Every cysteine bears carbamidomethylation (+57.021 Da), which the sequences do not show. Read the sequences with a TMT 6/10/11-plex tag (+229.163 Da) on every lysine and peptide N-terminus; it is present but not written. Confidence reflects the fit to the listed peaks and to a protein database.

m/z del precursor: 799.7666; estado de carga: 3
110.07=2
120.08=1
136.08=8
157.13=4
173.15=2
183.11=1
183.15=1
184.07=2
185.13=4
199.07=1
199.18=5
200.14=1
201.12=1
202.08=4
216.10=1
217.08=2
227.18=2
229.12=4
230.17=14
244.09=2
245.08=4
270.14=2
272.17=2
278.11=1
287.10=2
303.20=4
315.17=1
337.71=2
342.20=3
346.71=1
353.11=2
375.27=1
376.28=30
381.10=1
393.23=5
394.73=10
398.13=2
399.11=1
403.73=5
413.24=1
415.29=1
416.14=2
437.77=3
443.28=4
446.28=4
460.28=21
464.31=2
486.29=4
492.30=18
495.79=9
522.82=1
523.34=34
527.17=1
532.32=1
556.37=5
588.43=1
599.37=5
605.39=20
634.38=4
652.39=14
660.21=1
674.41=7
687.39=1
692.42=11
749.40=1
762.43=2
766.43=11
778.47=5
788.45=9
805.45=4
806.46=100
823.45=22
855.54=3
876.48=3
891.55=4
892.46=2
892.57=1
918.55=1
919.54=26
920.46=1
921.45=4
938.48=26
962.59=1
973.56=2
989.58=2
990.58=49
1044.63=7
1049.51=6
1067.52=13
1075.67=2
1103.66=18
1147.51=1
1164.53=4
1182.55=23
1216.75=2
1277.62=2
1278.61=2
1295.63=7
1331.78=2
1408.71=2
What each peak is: 376.28 = y1 +K, 523.34 = y2 +F, 652.39 = y3 +E, 766.43 = y4 +N, 823.45 = y5 +G, 393.23 = b1 +Y, 492.30 = b2 +V, 605.39 = b3 +I, 692.42 = b4 +S, 806.46 = b5 +N, 919.54 = b6 +I, 990.58 = b7 +A, 1103.66 = b8 +L, 1216.75 = b9 +I, 1331.78 = b10 +D, 634.38 = y3-H2O, 749.40 = y4-NH3, 920.46 = y6-NH3, 1049.51 = y7-NH3, 1164.53 = y8-NH3, 1277.62 = y9-NH3, 674.41 = b4-H2O, 788.45 = b5-H2O, 973.56 = b7-NH3, 464.31 = a2, 778.47 = a5, 891.55 = a6, 962.59 = a7, 1075.67 = a8, 157.13 = int(IA-CO), 183.11 = int(IS-H2O), 185.13 = int(IA), 199.18 = int(LI-CO), 201.12 = int(IS), 216.10 = int(EN-CO), 217.08 = int(DE-CO), 227.18 = int(LI), 229.12 = int(ID), 244.09 = int(EN), 245.08 = int(DE), 315.17 = int(ISN), 342.20 = int(LID), 413.24 = int(ALID), 416.14 = int(DENG), 120.08 = imm(F), 136.08 = imm(Y), 230.17 = intact tag, 1278.61 = y9-NH3 iso1
Candidates, best first:
#1 YVISNIALIDENGNEFK	strong
PTMs: only the fixed ones; Formula: C103[13C]8H175N23[15N]2O33; Calculated monoisotopic mass: 2396.2993 Da; Share of listed intensity explained: 69%; Residues whose order the peaks leave open: E11-N12

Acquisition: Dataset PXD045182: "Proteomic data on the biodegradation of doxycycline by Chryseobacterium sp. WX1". Sample from Chryseobacterium sp. P567. Sample details: strain: WX1; material: cells; time: 24 h; medium: doxycycline degradation medium. Proteolysis: trypsin. Fragment spectra were generated by HCD and measured on Orbitrap Exploris 480.